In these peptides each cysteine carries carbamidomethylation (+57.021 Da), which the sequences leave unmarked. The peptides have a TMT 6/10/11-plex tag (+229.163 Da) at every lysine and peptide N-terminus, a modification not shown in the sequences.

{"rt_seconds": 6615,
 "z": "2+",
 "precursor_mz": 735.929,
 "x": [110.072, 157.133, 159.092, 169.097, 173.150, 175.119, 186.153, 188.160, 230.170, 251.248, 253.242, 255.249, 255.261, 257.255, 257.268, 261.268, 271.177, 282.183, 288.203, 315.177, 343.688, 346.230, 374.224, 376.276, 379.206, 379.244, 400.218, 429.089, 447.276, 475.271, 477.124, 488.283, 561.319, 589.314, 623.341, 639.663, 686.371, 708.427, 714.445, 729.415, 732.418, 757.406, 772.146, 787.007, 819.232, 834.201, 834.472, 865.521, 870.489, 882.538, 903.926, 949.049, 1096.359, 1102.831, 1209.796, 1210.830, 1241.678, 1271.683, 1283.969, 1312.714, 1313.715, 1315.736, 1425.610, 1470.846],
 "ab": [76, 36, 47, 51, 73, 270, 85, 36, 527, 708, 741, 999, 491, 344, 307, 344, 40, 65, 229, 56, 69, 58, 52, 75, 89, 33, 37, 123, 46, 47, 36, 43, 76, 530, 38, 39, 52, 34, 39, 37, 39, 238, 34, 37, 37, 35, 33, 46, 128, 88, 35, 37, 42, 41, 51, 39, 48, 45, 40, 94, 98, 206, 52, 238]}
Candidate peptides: {"GSTNPALLAELR": 0.99}
Theoretical neutral mass: 1469.8405 Da; Bond coverage: 9 of 11; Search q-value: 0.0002; Measured neutral mass: 1469.843 Da; Order not shown by the fragments: G1-S2, A9-E10
Fragment assignments:
589.314	b4+
230.170	cleaved tag
175.119	y1+
757.406	b6+
1470.846	p+
288.203	y2+
870.489	b7+
882.538	y8+
561.319	a4+
282.183	int. PAL
346.230	a2+
374.224	b2+
686.371	b5+
475.271	b3+
447.276	a3+
865.521	y8-NH3+
488.283	y4+
271.177	y2-NH3+
714.445	y6+
729.415	a6+
400.218	y3-NH3+

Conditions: The origin of the sample is Cyprinodon variegatus. Protease for the digest: trypsin. Instrument = LTQ Orbitrap Elite.